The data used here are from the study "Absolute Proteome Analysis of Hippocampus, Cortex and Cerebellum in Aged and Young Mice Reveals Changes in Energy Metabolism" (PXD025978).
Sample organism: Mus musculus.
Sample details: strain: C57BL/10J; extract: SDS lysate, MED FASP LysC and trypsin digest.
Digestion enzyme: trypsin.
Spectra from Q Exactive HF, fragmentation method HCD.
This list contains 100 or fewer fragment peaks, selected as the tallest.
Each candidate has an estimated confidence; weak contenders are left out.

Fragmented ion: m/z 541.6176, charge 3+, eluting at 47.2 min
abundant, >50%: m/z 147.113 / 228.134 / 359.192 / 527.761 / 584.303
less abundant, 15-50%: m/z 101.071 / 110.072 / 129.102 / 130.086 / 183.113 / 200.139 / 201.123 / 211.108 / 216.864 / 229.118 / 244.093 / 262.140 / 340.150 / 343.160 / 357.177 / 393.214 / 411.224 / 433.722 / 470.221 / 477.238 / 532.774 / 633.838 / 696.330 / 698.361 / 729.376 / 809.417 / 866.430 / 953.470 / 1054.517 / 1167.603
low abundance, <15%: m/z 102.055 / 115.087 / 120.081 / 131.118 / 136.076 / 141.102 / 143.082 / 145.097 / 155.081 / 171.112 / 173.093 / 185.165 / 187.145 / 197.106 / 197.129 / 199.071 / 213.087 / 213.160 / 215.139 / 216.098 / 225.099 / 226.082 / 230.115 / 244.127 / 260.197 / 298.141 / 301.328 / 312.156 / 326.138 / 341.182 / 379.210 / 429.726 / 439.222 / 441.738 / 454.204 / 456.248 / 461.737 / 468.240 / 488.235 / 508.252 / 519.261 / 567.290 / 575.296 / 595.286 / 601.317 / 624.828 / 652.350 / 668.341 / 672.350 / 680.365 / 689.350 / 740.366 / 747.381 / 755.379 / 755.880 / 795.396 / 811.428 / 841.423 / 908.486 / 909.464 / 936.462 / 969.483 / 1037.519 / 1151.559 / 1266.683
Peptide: LNEVITSHGAIEPDK
ID confidence: very high, 99%
Molecular formula: C70H115N19O25
Mass error: -0.1 ppm
Explained intensity: 71%
Cleavages seen: 14 of 14
Source protein: Glycylpeptide N-tetradecanoyltransferase 2 (Nmt2, O70311)
Protein's organism: Mus musculus
Order taken from the database: none
Assigned peaks:
- 359.192: y3
- 584.303: y11(2+)
- 228.134: b2
- 147.113: y1
- 527.761: y10(2+)
- 411.224: AIEP internal
- 729.376: y7
- 211.108: b2-NH3
- 1054.517: y10
- 244.093: NE internal
- 433.722: y8(2+)
- 129.102: y1-H2O
- 110.072: immonium H
- 201.123: EV-CO internal
- 477.238: y9(2+)
- 953.470: y9
- 343.160: NEV internal
- 130.086: y1-NH3
- 633.838: y12(2+)
- 1167.603: y11
- 357.177: b3
- 229.118: EV internal
- 866.430: y8
- 340.150: b3-NH3
- 698.361: y13(2+)
- 262.140: y2
- 470.221: y4-H2O
- 200.139: a2
- 213.087: PD internal
- 185.165: VI-CO internal
- 488.235: y4
- 689.350: y13-H2O(2+)
- 215.139: IT internal
- 755.880: y14(2+) M+1
- 216.098: NE-CO internal
- 755.379: y14(2+)
- 187.145: IT-CO internal
- 439.222: b4-NH3
- 601.317: y5
- 575.296: y11-H2O(2+)
- 341.182: y3-H2O
- 197.129: IT-H2O internal
- 102.055: immonium E
- 672.350: y6
- 213.160: VI internal
- 225.099: SH internal
- 226.082: NE-H2O internal
- 456.248: b4
- 379.210: HGAI internal
- 244.127: y2-H2O
- 624.828: y12-H2O(2+)